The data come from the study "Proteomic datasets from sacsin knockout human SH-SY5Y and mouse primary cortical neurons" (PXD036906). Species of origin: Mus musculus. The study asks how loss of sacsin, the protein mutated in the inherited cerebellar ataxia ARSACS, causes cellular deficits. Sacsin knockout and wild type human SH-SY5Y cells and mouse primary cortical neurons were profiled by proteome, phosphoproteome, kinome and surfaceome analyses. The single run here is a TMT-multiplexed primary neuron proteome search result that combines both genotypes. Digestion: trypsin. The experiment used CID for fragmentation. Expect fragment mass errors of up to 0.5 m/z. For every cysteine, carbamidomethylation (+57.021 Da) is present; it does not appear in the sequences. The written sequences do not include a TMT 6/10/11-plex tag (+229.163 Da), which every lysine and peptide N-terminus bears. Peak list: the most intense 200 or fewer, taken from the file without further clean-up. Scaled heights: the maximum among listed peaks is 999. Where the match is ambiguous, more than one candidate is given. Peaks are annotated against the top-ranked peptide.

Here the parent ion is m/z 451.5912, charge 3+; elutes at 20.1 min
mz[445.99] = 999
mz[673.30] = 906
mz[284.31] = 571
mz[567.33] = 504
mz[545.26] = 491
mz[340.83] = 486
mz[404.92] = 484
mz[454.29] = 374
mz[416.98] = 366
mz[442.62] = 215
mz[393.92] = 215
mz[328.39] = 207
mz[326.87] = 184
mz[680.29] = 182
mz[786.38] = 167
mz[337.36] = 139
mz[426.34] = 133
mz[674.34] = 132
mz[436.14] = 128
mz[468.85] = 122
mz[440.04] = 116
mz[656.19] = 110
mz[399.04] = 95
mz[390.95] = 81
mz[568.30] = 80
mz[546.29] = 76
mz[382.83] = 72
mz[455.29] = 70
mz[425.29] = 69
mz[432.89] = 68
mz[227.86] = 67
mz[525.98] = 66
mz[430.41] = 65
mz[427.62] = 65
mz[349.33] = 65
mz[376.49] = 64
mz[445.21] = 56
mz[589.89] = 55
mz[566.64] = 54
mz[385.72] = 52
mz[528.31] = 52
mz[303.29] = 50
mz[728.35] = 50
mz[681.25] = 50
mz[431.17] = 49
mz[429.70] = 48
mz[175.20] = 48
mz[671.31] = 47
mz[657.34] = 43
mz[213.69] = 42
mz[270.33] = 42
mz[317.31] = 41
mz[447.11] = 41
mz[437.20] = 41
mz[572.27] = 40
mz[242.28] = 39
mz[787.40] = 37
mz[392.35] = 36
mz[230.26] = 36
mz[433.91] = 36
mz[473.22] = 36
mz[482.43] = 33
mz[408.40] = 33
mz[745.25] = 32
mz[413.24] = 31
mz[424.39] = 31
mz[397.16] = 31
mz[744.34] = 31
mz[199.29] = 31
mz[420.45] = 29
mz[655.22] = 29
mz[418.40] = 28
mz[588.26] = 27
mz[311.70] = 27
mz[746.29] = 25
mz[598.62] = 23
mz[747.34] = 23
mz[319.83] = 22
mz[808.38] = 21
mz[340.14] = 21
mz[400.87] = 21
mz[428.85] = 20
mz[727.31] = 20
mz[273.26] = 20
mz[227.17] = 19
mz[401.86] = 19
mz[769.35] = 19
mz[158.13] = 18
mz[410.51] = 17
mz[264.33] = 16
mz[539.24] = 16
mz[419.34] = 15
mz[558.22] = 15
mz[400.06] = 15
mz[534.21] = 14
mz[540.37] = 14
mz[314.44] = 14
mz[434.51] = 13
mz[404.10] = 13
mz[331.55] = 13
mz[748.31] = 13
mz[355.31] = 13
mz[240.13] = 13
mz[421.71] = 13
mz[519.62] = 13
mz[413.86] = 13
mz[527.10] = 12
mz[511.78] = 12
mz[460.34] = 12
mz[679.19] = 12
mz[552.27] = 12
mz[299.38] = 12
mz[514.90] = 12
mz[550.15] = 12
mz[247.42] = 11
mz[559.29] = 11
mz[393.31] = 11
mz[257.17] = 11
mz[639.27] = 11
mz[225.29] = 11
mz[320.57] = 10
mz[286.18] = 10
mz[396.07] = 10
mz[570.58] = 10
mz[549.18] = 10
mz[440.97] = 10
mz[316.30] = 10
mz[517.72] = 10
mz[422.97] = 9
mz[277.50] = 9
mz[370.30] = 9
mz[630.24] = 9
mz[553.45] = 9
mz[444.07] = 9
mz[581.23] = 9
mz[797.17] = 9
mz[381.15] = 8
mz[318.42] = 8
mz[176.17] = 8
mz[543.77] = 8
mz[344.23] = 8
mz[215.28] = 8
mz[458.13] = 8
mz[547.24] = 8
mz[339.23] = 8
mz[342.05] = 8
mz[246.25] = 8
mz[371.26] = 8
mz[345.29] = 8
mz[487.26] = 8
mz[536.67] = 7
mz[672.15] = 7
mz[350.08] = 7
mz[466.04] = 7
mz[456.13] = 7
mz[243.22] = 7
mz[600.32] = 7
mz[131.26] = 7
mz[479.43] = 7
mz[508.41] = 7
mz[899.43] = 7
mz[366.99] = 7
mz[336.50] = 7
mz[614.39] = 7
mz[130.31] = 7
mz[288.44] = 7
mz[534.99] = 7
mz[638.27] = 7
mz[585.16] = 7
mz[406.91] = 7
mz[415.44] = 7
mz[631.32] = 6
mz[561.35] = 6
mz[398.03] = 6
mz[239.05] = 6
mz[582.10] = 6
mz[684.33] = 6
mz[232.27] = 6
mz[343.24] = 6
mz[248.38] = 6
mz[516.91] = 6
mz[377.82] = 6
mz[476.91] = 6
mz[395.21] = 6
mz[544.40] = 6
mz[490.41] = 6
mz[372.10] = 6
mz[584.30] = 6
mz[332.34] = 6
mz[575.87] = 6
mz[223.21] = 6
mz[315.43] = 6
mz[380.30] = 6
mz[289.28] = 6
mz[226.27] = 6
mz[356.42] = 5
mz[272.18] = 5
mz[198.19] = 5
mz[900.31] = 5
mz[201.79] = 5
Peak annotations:
m/z 545.26: y4+
m/z 673.30: y5+ +Q
m/z 337.36: y5++
m/z 786.38: y6+ +L
m/z 393.92: y6++
m/z 454.29: b2+ +SH
m/z 567.33: b3+ +L
m/z 284.31: b3++
m/z 680.29: b4+ +L
m/z 340.83: b4++
m/z 808.38: b5+ +Q
m/z 404.92: b5++
m/z 468.85: b6++ +Q
m/z 436.14: b2-H2O+
m/z 437.20: b2-H2O+ isotope
m/z 455.29: b2+ isotope
m/z 546.29: y4+ isotope
m/z 568.30: b3+ isotope
m/z 674.34: y5+ isotope
m/z 681.25: b4+ isotope
m/z 787.40: y6+ isotope
Suggested sequence: SHLLQQNQR
P(correct): 99%
PTMs: only the fixed ones | Monoisotopic mass: 1351.7523 Da | Precursor error: -0.4 ppm | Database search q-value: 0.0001 | From protein: Hamartin (Tsc1, Q9EP53) | Protein positions: 890-898 | Order not fixed by the main ion series: S1-H2, N7-R9